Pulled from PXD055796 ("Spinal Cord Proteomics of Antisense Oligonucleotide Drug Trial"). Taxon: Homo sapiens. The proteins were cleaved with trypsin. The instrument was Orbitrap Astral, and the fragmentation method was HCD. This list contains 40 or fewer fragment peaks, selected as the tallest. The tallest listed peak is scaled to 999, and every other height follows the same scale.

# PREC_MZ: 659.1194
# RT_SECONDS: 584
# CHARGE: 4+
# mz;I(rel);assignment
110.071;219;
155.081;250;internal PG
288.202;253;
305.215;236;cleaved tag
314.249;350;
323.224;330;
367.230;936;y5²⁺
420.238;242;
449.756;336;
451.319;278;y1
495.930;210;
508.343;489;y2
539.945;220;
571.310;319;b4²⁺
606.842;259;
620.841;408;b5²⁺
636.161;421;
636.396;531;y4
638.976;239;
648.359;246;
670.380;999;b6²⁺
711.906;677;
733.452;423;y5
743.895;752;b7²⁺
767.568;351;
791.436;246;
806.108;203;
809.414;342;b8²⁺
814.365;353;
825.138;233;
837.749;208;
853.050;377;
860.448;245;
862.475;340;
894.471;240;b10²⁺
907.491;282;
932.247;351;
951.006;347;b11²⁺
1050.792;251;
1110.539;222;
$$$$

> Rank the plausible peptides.
(tmtpro)-K(tmtpro)DC(cam)EVVM(ox)MIGLPGAGK(tmtpro)
Conf.: 95%
Not ruled out: none close

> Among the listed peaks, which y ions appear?
y1, y2, y4 and y5.

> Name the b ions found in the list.
b4, b5, b6, b7, b8, b10 and b11.